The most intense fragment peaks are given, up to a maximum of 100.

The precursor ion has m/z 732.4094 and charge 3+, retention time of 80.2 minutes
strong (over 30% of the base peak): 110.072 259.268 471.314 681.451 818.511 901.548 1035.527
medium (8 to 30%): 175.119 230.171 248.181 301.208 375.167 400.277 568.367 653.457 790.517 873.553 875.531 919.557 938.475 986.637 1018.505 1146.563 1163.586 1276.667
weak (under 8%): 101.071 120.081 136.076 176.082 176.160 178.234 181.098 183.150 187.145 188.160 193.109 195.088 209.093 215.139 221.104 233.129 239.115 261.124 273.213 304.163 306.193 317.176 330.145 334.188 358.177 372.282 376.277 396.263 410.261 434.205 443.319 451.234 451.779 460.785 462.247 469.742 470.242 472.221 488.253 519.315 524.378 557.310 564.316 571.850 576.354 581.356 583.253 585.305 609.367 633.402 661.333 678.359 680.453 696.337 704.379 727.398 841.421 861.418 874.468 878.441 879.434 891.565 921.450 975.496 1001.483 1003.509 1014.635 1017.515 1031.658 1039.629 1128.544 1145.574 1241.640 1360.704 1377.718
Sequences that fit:
- [TMT6plex]-AVAPLHTIQPPYNLFER: firm, 99%
Modified residues: a TMT 6/10/11-plex tag on the N-terminus | Theoretical neutral mass: 2194.2102 Da | Backbone bonds with an ion: 16 of 16 | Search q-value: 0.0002 | Species: Bacillus subtilis | Order not shown by the fragments: none
Interpreted peaks: 175.12 y1 | 304.16 y2 | 451.23 y3 | 564.32 y4 | 678.36 y5 | 841.42 y6 | 938.48 y7 | 469.74 y7++ | 1035.53 y8 | 1163.59 y9 | 1276.67 y10 | 1377.72 y11 | 301.21 b1 | 400.28 b2 | 471.31 b3 | 568.37 b4 | 681.45 b5 | 818.51 b6 | 919.56 b7 | 434.21 y3-NH3 | 661.33 y5-NH3 | 921.45 y7-NH3 | 1017.52 y8-H2O | 1018.51 y8-NH3 | 1145.57 y9-H2O | 1146.56 y9-NH3 | 1360.70 y11-NH3 | 901.55 b7-H2O | 1014.64 b8-H2O | 571.85 b9-H2O++ | 273.21 a1 | 372.28 a2 | 443.32 a3 | 653.46 a5 | 790.52 a6 | 891.57 a7 | 187.15 TI-CO internal | 215.14 TI internal | 221.10 HT-H2O internal | 233.13 PY-CO internal | 239.12 HT internal | 261.12 PY internal | 358.18 PPY internal | 375.17 PYN internal | 472.22 PPYN internal | 488.25 PYNL internal | 585.31 PPYNL internal | 101.07 immonium Q | 110.07 immonium H | 120.08 immonium F | 136.08 immonium Y | 230.17 cleaved tag

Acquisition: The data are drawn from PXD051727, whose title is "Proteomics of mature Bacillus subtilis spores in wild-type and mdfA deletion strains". Taxon: Bacillus subtilis PY79. Sample details: strain: PY79; material: mature spores; extract: high pH reversed-phase peptide fraction; fraction: 7. The digestion used trypsin. Mass spectrometer: Orbitrap Fusion.